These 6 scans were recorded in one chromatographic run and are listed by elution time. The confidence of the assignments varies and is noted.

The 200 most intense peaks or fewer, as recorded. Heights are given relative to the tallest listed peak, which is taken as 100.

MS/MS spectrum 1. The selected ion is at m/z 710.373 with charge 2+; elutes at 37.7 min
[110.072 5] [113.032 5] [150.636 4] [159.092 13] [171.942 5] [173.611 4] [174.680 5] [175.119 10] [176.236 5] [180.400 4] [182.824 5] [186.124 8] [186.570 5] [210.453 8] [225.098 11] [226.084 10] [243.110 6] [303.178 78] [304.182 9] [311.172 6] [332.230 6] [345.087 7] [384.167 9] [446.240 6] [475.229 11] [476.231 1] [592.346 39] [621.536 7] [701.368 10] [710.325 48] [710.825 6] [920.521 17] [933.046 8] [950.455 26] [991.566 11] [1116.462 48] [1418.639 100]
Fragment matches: 332.230 is y2 +K(+57.02)K, 592.346 is y4 +PY, 920.521 is y7 +SLQ, 991.566 is y8 +A, 243.110 is b2 +QN, 225.098 is b2-H2O, 226.084 is b2-NH3, 701.368 is prec-H2O++, 446.240 is int. PYK(+57.02), 159.092 is imm W
Peptide call: QNWASLQPYK(+57.02)K - about even / QNWASLQPYKK(+57.02) - less likely
Same sequence; the site is what is uncertain.

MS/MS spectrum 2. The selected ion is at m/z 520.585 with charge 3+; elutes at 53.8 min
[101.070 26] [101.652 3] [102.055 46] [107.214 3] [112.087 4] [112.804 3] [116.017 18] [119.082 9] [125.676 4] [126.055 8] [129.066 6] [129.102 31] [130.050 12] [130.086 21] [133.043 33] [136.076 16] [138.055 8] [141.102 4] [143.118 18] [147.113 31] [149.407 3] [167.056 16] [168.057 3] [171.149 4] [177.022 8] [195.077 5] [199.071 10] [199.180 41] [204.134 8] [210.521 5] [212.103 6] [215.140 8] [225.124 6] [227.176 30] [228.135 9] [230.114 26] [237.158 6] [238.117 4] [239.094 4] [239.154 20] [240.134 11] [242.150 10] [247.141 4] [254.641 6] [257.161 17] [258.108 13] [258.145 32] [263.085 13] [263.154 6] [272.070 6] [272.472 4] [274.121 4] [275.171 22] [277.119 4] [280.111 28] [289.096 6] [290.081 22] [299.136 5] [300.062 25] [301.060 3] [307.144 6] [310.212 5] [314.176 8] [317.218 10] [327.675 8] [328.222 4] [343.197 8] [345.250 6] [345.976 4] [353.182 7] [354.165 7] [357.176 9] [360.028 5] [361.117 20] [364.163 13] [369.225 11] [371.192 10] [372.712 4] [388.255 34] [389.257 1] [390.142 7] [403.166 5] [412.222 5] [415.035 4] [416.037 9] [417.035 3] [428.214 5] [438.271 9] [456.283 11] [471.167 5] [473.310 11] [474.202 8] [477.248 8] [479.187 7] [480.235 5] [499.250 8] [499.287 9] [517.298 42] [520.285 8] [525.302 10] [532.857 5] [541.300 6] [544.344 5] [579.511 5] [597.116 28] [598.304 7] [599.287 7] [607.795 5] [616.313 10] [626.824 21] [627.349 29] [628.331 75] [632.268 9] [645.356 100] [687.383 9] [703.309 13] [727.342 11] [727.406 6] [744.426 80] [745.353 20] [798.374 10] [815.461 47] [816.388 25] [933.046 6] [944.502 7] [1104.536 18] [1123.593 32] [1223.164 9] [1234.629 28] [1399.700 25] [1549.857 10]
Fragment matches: 147.113 is y1 +K, 307.144 is y2 +C(+57.02), 364.163 is y3 +G, 477.248 is y4 +I, 687.383 is y6 +PI, 1123.593 is y9 +LEH(+57.02), 626.824 is y10++ +E, 1399.700 is y11 +F, 129.102 is y1-H2O, 130.086 is y1-NH3, 1234.629 is y10-H2O, 133.043 is a1, 280.111 is a2, 102.055 is imm E
Peptide call: C(+57.02)FELEH(+57.02)PIIGC(+57.02)K - about even / C(+57.02)FELE(+57.02)HPIIGC(+57.02)K - less likely
Same sequence; the site is what is uncertain.

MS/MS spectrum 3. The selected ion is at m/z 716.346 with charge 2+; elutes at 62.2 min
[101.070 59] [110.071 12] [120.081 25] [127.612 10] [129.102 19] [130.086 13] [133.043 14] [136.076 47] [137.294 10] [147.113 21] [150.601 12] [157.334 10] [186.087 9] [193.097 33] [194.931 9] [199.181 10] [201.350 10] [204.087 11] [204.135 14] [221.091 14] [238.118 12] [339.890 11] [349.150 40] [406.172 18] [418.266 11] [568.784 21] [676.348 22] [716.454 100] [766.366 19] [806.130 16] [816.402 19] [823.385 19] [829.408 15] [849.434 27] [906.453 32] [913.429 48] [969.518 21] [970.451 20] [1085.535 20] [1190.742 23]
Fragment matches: 147.113 is y1 +K, 676.348 is y5, 823.385 is y6 +M(+15.99), 970.451 is y7 +F, 221.091 is b2 +YG, 349.150 is b3 +Q, 129.102 is y1-H2O, 130.086 is y1-NH3, 906.453 is y7-CH4SO, 193.097 is a2, 101.070 is imm Q, 120.081 is imm F, 136.076 is imm Y
Peptide call: YGQLFM(+15.99)EE(+57.02)TLK - less likely / YGQLFM(+15.99)E(+57.02)ETLK - less likely
Same sequence; the site is what is uncertain.

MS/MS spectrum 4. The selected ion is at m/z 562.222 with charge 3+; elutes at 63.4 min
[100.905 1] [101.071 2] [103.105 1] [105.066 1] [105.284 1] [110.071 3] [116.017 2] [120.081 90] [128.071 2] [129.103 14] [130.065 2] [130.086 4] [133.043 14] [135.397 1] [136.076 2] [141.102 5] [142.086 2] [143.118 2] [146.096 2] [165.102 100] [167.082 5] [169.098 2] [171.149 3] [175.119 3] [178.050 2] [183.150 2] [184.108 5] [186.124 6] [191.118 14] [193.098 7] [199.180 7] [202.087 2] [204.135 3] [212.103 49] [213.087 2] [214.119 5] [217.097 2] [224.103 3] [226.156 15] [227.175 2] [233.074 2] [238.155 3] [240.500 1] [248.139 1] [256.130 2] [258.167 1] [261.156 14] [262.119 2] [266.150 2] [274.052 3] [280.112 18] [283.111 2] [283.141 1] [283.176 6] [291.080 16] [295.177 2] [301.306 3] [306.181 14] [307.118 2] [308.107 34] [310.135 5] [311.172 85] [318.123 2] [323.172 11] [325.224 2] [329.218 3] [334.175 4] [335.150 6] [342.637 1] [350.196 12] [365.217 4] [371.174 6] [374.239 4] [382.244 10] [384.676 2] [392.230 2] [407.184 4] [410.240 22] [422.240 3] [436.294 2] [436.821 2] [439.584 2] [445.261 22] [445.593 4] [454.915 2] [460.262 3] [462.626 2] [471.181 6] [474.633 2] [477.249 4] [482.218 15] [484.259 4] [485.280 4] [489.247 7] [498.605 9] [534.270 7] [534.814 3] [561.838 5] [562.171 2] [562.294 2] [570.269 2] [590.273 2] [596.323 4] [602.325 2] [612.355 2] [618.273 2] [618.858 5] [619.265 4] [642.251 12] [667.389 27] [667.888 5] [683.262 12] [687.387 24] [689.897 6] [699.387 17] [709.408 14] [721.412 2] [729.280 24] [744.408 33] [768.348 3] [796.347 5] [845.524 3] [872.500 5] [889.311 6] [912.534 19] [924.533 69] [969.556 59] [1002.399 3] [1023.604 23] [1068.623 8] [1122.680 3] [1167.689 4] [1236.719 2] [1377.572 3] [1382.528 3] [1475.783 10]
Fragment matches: 175.119 is y1 +R, 335.150 is y2 +C(+57.02), 482.218 is y3 +F, 642.251 is y4 +C(+57.02), 729.280 is y5 +S, 889.311 is y6 +C(+57.02), 1002.399 is y7 +L, 471.181 is b3 +MW(+15.99)H, 683.262 is b5 +PD, 796.347 is b6 +L, 318.123 is y2-NH3, 768.348 is a6, 110.071 is imm H, 120.081 is imm F, 133.043 is imm C(cam)
Peptide call: MW(+15.99)HPDLC(+57.02)SC(+57.02)FC(+57.02)R - about even / M(+15.99)WHPDLC(+57.02)SC(+57.02)FC(+57.02)R - less likely
Same sequence; the site is what is uncertain.

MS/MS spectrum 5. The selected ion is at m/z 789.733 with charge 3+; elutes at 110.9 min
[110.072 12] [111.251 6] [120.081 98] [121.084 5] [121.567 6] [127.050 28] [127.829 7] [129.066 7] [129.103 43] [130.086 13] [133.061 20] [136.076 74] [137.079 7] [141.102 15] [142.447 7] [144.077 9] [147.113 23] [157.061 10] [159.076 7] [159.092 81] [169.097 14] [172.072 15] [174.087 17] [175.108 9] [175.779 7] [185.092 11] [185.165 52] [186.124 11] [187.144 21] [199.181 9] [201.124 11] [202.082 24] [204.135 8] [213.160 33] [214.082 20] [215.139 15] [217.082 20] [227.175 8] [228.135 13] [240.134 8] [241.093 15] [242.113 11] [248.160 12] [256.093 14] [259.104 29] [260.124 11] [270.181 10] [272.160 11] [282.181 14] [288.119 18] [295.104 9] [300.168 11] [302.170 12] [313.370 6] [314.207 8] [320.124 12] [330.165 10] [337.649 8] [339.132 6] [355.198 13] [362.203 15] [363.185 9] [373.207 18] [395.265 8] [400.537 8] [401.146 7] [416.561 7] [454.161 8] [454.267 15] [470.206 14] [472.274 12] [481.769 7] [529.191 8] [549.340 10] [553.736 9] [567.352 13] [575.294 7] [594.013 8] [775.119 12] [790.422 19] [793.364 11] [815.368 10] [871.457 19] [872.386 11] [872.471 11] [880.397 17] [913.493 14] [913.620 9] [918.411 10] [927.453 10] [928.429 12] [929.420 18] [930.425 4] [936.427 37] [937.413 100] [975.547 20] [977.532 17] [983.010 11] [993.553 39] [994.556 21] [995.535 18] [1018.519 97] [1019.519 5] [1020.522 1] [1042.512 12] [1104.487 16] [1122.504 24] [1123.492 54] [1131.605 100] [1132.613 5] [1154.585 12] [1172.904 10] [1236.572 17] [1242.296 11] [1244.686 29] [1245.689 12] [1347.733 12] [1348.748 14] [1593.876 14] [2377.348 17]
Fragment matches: 147.113 is y1 +K, 248.160 is y2 +T, 363.185 is y3 +N(+0.98), 793.364 is y7, 880.397 is y8 +S, 937.413 is y9 +G, 1123.492 is y10 +W, 1236.572 is y11 +I, 871.457 is b9, 1018.519 is b10 +F, 1131.605 is b11 +I, 1244.686 is b12 +I, 129.103 is y1-H2O, 130.086 is y1-NH3, 553.736 is y10-NH3++, 320.124 is int. DGF, 330.165 is int. ITD, 120.081 is imm F, 159.092 is imm W, 121.084 is imm F 13C, 1019.519 is b10 13C, 1020.522 is b10 13C2, 1132.613 is b11 13C, 1245.689 is b12 13C
Peptide call: KITDLGADGFIIWGSSDDIN(+0.98)TK - more likely than not

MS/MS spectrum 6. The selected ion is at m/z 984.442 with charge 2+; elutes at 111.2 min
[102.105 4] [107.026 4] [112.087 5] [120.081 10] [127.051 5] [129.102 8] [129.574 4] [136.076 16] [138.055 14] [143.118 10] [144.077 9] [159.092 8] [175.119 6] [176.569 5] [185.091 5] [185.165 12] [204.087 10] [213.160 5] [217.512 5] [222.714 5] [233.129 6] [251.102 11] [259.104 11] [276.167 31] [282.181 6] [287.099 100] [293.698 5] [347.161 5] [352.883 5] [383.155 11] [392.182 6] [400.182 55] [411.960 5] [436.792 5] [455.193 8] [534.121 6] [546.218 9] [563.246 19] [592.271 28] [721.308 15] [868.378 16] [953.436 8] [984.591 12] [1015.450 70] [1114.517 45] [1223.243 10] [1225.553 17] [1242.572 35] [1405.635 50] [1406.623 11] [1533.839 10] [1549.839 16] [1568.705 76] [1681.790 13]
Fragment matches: 175.119 is y1 +R, 276.167 is y2 +T, 592.271 is y6, 721.308 is y7 +E, 868.378 is y8 +F, 1015.450 is y9 +F, 1114.517 is y10 +V, 1242.572 is y11 +Q, 1405.635 is y12 +Y, 1568.705 is y13 +Y, 1681.790 is y14 +I, 287.099 is b2 +ND(+57.02), 400.182 is b3 +I, 563.246 is b4 +Y, 953.436 is b7 +YQV, 1225.553 is y11-NH3, 383.155 is b3-NH3, 546.218 is b4-NH3, 259.104 is a2, 455.193 is int. YYQ, 112.087 is imm R-NH3, 120.081 is imm F, 136.076 is imm Y
Peptide call: ND(+57.02)IYYQVFFEGGSDTR - about even / (+57.02)-NDIYYQVFFEGGSDTR - less likely
Same sequence; the site is what is uncertain.

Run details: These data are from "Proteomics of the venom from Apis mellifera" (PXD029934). The sample under study is from Apis mellifera. The sample: material: crude venom. Digestion of the proteins employed trypsin. The spectra were recorded on Q Exactive HF-X.